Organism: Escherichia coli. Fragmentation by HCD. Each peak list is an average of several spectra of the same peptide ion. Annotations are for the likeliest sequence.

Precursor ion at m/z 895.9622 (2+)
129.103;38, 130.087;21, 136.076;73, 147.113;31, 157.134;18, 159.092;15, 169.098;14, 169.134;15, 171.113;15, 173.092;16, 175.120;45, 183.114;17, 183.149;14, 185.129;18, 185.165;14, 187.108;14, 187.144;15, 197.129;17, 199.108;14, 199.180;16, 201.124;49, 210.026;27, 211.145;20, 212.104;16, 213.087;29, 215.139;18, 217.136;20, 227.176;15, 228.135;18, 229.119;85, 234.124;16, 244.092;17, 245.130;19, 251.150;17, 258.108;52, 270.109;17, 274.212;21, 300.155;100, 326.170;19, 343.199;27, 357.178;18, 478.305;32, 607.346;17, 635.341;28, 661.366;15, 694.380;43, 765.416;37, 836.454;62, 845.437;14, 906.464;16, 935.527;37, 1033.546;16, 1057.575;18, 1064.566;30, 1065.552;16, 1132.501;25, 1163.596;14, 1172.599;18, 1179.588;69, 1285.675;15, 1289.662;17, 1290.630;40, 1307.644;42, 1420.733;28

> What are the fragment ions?
147.113 is y1 +K, 274.212 is y2 +L(+14.02), 478.305 is y4 +GF, 607.346 is y5 +E, 694.380 is y6 +S, 765.416 is y7 +A, 836.454 is y8 +A, 935.527 is y9 +V, 1064.566 is y10 +E, 1179.588 is y11 +D, 1307.644 is y12 +Q, 1420.733 is y13 +L, 229.119 is b2 +LD, 300.155 is b3 +A, 129.103 is y1-H2O, 130.087 is y1-NH3, 1290.630 is y12-NH3, 201.124 is a2, 157.134 is int(AL-CO), 171.113 is int(VA), 185.129 is int(AL), 244.092 is int(QD), 258.108 is int(DAA), 357.178 is int(LQD), 1065.552 is y10 isotope

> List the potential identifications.
LDAALQDEVAASEGFL(+14.02)K (99%)